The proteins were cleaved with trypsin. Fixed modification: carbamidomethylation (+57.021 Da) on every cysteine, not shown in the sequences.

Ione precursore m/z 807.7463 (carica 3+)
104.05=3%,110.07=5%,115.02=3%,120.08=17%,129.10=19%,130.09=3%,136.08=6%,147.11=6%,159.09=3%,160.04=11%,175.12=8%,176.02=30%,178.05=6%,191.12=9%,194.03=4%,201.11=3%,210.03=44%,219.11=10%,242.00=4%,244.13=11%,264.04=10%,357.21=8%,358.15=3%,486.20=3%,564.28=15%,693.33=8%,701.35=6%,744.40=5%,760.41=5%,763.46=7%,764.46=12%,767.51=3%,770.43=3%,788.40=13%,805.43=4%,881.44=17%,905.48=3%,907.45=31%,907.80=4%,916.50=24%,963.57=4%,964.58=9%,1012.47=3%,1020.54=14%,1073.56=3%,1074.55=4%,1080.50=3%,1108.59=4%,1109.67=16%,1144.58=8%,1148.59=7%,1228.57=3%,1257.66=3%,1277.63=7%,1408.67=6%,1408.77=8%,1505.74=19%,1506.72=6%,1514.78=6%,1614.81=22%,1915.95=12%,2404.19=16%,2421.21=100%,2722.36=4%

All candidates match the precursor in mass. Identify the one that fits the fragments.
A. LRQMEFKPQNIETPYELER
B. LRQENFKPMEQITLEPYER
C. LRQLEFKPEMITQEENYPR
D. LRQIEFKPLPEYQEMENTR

B, that is, LRQENFKPMEQITLEPYER. Per candidate, the matched b and y ions number 3 for A, 14 for B, 1 for C and 1 for D.

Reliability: firm, 99%
Fragment matches: 175.12 y1 +R | 564.28 y4 +PYE | 693.33 y5 +E | 907.45 y7 +TL | 1020.54 y8 +I | 1148.59 y9 +Q | 1277.63 y10 +E | 1408.67 y11 +M | 1505.74 y12 +P | 788.40 b6 | 916.50 b7 +K | 1144.58 b9 +PM | 701.35 b11++ +EQ | 1514.78 b12 +I | 191.12 b3-NH3++ | 760.41 a6 | 358.15 int PME | 486.20 int PMEQ | 104.05 imm. M | 120.08 imm. F | 136.08 imm. Y